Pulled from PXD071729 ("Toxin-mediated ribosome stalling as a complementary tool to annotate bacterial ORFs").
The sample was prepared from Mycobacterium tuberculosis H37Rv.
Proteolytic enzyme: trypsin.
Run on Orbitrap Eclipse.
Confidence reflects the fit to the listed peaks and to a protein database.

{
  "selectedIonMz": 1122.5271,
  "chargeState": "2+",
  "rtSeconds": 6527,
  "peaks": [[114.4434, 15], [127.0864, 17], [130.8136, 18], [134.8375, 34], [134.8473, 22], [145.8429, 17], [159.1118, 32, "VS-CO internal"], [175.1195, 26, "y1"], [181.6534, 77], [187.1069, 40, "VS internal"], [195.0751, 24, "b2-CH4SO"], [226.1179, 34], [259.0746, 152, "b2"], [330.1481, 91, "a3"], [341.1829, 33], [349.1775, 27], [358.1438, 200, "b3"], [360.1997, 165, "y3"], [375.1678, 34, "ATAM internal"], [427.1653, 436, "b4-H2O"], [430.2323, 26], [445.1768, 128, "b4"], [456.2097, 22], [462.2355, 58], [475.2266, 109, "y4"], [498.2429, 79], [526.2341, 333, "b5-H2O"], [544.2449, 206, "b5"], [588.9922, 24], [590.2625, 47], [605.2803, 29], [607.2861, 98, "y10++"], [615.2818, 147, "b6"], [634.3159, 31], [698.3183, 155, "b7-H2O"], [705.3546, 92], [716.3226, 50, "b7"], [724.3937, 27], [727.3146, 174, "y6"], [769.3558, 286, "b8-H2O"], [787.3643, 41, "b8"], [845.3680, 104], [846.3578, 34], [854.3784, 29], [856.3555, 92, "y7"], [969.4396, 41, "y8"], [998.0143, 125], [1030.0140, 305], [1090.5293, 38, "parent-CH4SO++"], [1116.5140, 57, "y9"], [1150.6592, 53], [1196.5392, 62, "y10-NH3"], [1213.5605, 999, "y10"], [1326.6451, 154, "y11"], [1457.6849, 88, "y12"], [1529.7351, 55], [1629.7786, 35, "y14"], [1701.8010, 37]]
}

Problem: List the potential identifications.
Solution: (-17.03)-QM(+15.99)VSVATAMIPFLEHDDANR
Certainty: near certain, 99%

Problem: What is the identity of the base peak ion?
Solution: At m/z 1213.5605: y10, corresponding to the last 10 residues (PFLEHDDANR), charge 1+.

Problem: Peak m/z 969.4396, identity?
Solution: For m/z 969.4396, the assignment is y8: the last 8 residues (LEHDDANR), charge 1+.